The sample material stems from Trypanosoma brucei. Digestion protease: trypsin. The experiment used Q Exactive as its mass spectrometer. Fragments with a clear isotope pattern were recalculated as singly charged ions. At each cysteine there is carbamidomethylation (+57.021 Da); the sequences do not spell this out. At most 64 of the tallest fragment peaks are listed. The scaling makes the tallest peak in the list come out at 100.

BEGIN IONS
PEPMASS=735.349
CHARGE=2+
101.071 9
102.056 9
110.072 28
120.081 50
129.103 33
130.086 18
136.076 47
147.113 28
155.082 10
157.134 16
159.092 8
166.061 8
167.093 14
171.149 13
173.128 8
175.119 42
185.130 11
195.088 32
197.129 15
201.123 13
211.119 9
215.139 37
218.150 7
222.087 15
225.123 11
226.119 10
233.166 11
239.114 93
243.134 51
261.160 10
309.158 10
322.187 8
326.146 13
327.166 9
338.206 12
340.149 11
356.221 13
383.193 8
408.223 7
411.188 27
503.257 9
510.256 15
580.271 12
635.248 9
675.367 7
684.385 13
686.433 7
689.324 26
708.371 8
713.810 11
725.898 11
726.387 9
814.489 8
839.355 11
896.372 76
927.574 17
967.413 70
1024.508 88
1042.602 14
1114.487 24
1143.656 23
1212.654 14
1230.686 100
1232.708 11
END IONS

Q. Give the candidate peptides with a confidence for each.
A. ELLFAGGSDEEFR
Certainty: 99%

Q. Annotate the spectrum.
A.
y1	175.12
y2	322.19
y4	580.27
y7	839.36
y8	896.37
y9	967.41
y10	1114.49
b2	243.13
b3	356.22
b2-H2O	225.12
b3-H2O	338.21
a1	102.06
a2	215.14
imm F	120.08

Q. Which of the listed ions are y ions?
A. y1, y2, y4, y7, y8, y9 and y10.